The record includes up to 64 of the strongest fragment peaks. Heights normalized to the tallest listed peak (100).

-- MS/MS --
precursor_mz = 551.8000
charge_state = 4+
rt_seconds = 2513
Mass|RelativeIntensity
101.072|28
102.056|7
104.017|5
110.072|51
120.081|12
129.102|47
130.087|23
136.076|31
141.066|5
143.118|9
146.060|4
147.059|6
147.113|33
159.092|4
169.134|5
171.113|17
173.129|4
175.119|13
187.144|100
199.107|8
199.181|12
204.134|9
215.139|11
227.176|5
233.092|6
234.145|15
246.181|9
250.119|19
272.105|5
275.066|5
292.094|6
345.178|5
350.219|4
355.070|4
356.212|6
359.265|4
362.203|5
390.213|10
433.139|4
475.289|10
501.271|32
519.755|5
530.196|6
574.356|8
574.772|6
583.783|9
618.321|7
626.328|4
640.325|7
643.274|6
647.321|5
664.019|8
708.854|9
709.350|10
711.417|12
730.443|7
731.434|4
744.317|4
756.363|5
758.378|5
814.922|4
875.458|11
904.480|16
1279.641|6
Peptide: TLGTQHRELESQLHVLQSK
Estimated confidence: 0.99
Modified residues: none
Chemical formula: C94H158N30O31
Calculated mass: 2203.1709 Da
Precursor error: -0.0 ppm
Protein: TRAF3-interacting JNK-activating modulator (TRAF3IP3, Q9Y228)
Location: 331-349
Measured neutral mass: 2203.171 Da
Labelled peaks: 147.113 [y1]; 234.145 [y2]; 362.203 [y3]; 475.289 [y4]; 574.356 [y5]; 711.417 [y6]; 356.212 [y6++]; 390.213 [y10+++]; 664.019 [y17+++]; 215.139 [b2]; 501.271 [b5]; 129.102 [y1-H2O]; 130.087 [y1-NH3]; 345.178 [y3-NH3]; 187.144 [a2]; 143.118 [internal LG-CO]; 171.113 [internal LG]; 350.219 [internal LHV]; 101.072 [imm(Q)]; 102.056 [imm(E)]; 110.072 [imm(H)]

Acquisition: Biological source: Homo sapiens. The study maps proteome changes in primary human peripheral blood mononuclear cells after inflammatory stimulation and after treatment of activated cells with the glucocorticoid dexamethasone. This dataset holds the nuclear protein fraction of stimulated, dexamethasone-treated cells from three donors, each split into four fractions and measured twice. The sample: material: peripheral blood mononuclear cells; treatment: inflammatory stimulation plus dexamethasone; extract: nuclear proteins; method: Q Exactive LC-MS/MS. Proteolysis was carried out with trypsin. Tandem mass spectra were obtained by HCD.